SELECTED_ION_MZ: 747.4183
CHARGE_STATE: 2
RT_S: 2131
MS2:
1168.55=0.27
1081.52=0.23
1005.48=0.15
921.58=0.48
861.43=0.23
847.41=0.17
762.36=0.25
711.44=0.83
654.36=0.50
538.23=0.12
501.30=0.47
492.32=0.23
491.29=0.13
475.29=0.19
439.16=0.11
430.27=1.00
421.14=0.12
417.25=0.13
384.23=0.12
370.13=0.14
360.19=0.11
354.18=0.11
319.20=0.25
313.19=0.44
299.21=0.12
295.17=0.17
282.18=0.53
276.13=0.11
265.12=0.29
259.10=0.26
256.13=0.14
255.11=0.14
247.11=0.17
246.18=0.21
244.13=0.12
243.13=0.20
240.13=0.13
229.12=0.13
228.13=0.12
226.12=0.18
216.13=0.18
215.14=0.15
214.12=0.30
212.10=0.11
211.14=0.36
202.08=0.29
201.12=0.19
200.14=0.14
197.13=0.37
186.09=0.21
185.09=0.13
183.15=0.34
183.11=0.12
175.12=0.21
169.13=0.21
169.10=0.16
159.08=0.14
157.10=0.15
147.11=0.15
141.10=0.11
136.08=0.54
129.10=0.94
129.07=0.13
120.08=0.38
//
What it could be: {"SNGQSVPIPIAPSKV": "very strong"}
Stretches of unproven order: S1-N2, Q4-V6, P7-I8, P9-I10, P12-S13, K14-V15
Labelled peaks: 202.08 b2; 246.18 y2; 256.13 internal-APS; 259.10 b3; 282.18 internal-PIA; 313.19 internal-PSK; 370.13 b4-17; 384.23 internal-APSK; 430.27 y4; 492.32 internal-PIPIA; 501.30 y5; 711.44 y7; 921.58 y9

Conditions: The sample: organism: Alternaria alternata; material: resting conidia. Protease used: trypsin. Spectra were acquired on Q Exactive.